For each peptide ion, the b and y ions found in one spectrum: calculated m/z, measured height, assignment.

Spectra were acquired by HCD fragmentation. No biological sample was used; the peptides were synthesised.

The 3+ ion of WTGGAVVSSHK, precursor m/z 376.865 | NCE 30
peak 147.11 / 15 [y1]
peak 229.62 / 5 [y4^2]
peak 279.16 / 8 [y5^2]
peak 284.17 / 34 [y2]
peak 288.13 / 7 [b2]
peak 328.69 / 4 [y6^2]
peak 371.20 / 21 [y3]
peak 392.72 / 1 [y8^2]
peak 402.18 / 2 [b4]
peak 421.23 / 4 [y9^2]
peak 458.24 / 100 [y4]
peak 473.21 / 12 [b5]
peak 557.30 / 75 [y5]
peak 572.28 / 7 [b6]
peak 656.37 / 17 [y6]
peak 727.41 / 4 [y7]
peak 784.43 / 7 [y8]
peak 841.45 / 6 [y9]

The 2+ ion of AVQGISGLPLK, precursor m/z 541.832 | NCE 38
peak 147.11 / 19 [y1]
peak 171.11 / 17 [b2]
peak 260.20 / 10 [y2]
peak 299.17 / 9 [b3]
peak 307.70 / 1 [y6^2]
peak 356.19 / 7 [b4]
peak 357.25 / 100 [y3]
peak 364.24 / 1 [y7^2]
peak 469.28 / 1 [b5]
peak 470.33 / 6 [y4]
peak 527.36 / 12 [y5]
peak 556.31 / 2 [b6]
peak 613.33 / 1 [b7]
peak 614.39 / 30 [y6]
peak 727.47 / 5 [y7]
peak 784.49 / 19 [y8]
peak 912.55 / 5 [y9]
peak 1011.62 / 1 [y10]

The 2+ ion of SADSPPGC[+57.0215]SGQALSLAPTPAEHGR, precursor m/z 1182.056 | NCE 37
peak 159.08 / 15 [b2]
peak 175.12 / 12 [y1]
peak 232.14 / 19 [y2]
peak 274.10 / 16 [b3]
peak 361.14 / 11 [b4]
peak 369.20 / 41 [y3]
peak 458.19 / 5 [b5]
peak 498.24 / 7 [y4]
peak 555.24 / 2 [b6]
peak 569.28 / 2 [y5]
peak 612.26 / 3 [b7]
peak 666.33 / 47 [y6]
peak 767.38 / 4 [y7]
peak 772.29 / 5 [b8]
peak 864.43 / 100 [y8]
peak 935.47 / 56 [y9]
peak 953.47 / 11 [y19^2]
peak 1001.99 / 40 [y20^2]
peak 1048.55 / 19 [y10]
peak 1135.59 / 42 [y11]
peak 1248.67 / 19 [y12]
peak 1319.71 / 17 [y13]
peak 1447.77 / 4 [y14]
peak 1504.79 / 10 [y15]
peak 1591.82 / 9 [y16]
peak 1751.85 / 2 [y17]
peak 1808.87 / 4 [y18]
peak 1905.92 / 10 [y19]

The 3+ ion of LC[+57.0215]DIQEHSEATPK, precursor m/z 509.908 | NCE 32
peak 147.11 / 44 [y1]
peak 244.17 / 65 [y2]
peak 274.12 / 14 [b2]
peak 389.15 / 14 [b3]
peak 449.72 / 9 [y8^2]
peak 492.22 / 15 [b8^2]
peak 570.29 / 22 [y10^2]
peak 627.80 / 78 [y11^2]
peak 632.33 / 18 [y6]
peak 707.82 / 100 [y12^2]
peak 769.38 / 13 [y7]
peak 898.43 / 14 [y8]
peak 1026.49 / 11 [y9]

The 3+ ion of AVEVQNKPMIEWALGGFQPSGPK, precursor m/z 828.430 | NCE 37
peak 147.11 / 7 [y1]
peak 171.11 / 34 [b2]
peak 243.14 / 5 [y5^2]
peak 244.17 / 9 [y2]
peak 300.16 / 29 [b3]
peak 301.19 / 19 [y3]
peak 388.22 / 8 [y4]
peak 399.22 / 8 [b4]
peak 485.27 / 100 [y5]
peak 494.27 / 1 [y10^2]
peak 499.26 / 1 [b9^2]
peak 527.28 / 4 [b5]
peak 555.80 / 1 [b10^2]
peak 613.33 / 7 [y6]
peak 620.32 / 1 [b11^2]
peak 641.33 / 4 [b6]
peak 687.35 / 1 [y13^2]
peak 713.36 / 7 [b12^2]
peak 748.88 / 2 [b13^2]
peak 760.40 / 10 [y7]
peak 769.42 / 4 [b7]
peak 809.41 / 2 [y15^2]
peak 817.42 / 20 [y8]
peak 874.44 / 63 [y9]
peak 987.53 / 21 [y10]
peak 997.51 / 6 [b9]
peak 1058.56 / 9 [y11]
peak 1110.60 / 2 [b10]
peak 1239.64 / 12 [b11]
peak 1244.64 / 3 [y12]
peak 1373.68 / 2 [y13]
peak 1714.86 / 2 [y16]

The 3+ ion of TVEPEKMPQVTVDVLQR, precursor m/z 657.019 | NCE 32
peak 175.12 / 13 [y1]
peak 201.12 / 100 [b2]
peak 258.17 / 1 [y4^2]
peak 303.18 / 7 [y2]
peak 330.17 / 18 [b3]
peak 365.22 / 1 [y6^2]
peak 415.74 / 1 [y7^2]
peak 416.26 / 14 [y3]
peak 427.22 / 1 [b4]
peak 515.33 / 35 [y4]
peak 520.76 / 2 [b9^2]
peak 529.30 / 3 [y9^2]
peak 570.29 / 2 [b10^2]
peak 577.83 / 10 [y10^2]
peak 630.36 / 50 [y5]
peak 643.35 / 2 [y11^2]
peak 684.36 / 2 [b6]
peak 707.40 / 8 [y12^2]
peak 729.43 / 27 [y6]
peak 771.92 / 2 [y13^2]
peak 815.40 / 6 [b7]
peak 820.45 / 24 [y14^2]
peak 830.47 / 50 [y7]
peak 884.97 / 6 [y15^2]
peak 929.54 / 19 [y8]
peak 1040.51 / 6 [b9]
peak 1057.60 / 4 [y9]
peak 1139.58 / 2 [b10]
peak 1154.65 / 75 [y10]
peak 1285.69 / 12 [y11]
peak 1413.79 / 2 [y12]

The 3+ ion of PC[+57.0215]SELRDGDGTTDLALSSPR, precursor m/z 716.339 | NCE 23
peak 258.09 / 33 [b2]
peak 272.17 / 6 [y2]
peak 359.20 / 21 [y3]
peak 429.69 / 6 [b7^2]
peak 446.24 / 60 [y4]
peak 474.17 / 6 [b4]
peak 515.72 / 28 [b9^2]
peak 559.32 / 64 [y5]
peak 594.75 / 22 [b11^2]
peak 630.36 / 86 [y6]
peak 645.27 / 20 [b12^2]
peak 702.79 / 100 [b13^2]
peak 743.44 / 29 [y7]
peak 759.33 / 54 [b14^2]
peak 794.85 / 58 [b15^2]
peak 837.43 / 28 [y16^2]
peak 851.39 / 29 [b16^2]
peak 858.47 / 32 [y8]
peak 894.91 / 21 [b17^2]
peak 901.95 / 13 [y17^2]
peak 938.42 / 5 [b18^2]
peak 945.46 / 92 [y18^2]
peak 959.52 / 21 [y9]
peak 1025.48 / 41 [y19^2]
peak 1117.58 / 16 [y11]